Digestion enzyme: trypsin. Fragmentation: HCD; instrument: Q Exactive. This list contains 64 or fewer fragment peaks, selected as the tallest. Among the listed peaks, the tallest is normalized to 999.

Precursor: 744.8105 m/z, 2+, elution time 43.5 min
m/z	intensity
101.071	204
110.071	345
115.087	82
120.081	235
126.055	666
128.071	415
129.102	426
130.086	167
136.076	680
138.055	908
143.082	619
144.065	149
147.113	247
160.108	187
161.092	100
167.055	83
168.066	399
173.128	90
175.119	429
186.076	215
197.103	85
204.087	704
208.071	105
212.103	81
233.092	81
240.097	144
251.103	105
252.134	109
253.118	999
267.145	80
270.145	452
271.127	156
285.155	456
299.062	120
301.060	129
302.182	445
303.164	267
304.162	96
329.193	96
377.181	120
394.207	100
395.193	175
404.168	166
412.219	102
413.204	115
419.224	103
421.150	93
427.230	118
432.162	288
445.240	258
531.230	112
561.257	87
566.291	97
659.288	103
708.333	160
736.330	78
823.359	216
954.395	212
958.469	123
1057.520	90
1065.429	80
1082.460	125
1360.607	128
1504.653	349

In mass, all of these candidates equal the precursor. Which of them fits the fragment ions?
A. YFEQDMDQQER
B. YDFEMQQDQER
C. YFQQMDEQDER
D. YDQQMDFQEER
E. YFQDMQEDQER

Final answer: D, YDQQMDFQEER. For the b and y ions, the match counts are 2 for A, 2 for B, 2 for C, 6 for D and 2 for E.

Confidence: 99%
Peak identities:
136.076: imm(Y)
175.119: y1
120.081: imm(F)
823.359: y6
954.395: y7
101.071: imm(Q)
708.333: y5
1082.460: y8
251.103: a2
304.162: y2
1065.429: y8-NH3